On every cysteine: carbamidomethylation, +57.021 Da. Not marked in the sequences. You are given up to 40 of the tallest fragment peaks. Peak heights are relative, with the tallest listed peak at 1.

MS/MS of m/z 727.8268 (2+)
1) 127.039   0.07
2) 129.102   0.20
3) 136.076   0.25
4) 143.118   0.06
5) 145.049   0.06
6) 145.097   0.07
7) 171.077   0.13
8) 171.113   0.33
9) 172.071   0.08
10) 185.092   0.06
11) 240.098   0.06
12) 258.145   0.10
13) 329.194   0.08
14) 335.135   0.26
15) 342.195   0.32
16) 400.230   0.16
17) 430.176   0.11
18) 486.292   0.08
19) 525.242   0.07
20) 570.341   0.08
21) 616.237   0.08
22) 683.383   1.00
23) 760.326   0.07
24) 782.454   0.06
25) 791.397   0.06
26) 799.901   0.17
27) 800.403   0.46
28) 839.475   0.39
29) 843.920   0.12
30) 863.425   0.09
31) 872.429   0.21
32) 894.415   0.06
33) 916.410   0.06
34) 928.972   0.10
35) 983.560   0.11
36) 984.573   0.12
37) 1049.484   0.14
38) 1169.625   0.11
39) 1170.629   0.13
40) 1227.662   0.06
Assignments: 335.135 = b3+, 136.076 = Imm-Y, 1049.484 = y9+, 172.071 = b2+, 525.242 = y9++
Peptide call: NGYAPVLDCHTAH
ID confidence: possible

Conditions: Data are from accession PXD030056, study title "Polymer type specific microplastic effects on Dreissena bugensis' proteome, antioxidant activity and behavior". Biological source: Dreissena rostriformis bugensis. Recorded for this sample: material: digestive gland. Proteins were subjected to digestion with trypsin. Data were collected on Q Exactive HF-X.